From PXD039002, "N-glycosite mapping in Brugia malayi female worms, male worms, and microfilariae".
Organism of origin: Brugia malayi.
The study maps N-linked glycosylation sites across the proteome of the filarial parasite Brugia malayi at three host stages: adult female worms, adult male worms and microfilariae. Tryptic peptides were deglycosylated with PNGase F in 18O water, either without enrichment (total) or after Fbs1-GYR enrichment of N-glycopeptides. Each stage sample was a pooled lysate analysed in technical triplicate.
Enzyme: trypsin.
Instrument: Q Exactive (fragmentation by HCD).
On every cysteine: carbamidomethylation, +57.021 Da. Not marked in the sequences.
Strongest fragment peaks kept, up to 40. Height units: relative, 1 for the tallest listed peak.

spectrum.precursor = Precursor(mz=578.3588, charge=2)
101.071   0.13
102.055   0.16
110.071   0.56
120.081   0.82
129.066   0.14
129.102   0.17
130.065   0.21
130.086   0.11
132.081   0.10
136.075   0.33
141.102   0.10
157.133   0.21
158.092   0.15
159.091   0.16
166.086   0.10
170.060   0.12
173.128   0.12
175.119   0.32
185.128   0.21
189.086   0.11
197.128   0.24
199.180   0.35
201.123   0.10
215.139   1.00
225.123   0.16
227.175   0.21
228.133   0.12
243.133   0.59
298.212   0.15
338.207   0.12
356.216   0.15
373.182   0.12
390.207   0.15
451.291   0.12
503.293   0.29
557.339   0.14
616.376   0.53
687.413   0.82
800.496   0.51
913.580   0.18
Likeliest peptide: ELLLALLNTR
Probability: 99%
Elemental formula: C52H94N14O15
Intensity explained: 64%
Annotation: {"102.055": "a(1)", "157.133": "LA-28 internal", "158.092": "y(1)-17", "175.119": "y(1)", "185.128": "LA internal", "199.180": "LL-28 internal", "215.139": "a(2)", "225.123": "b(2)-18", "227.175": "LL internal", "228.133": "LN internal", "243.133": "b(2)", "298.212": "LLA internal", "338.207": "b(3)-18", "356.216": "b(3)", "373.182": "y(3)-17", "390.207": "y(3)", "451.291": "b(4)-18", "503.293": "y(4)", "616.376": "y(5)", "687.413": "y(6)", "800.496": "y(7)", "913.580": "y(8)"}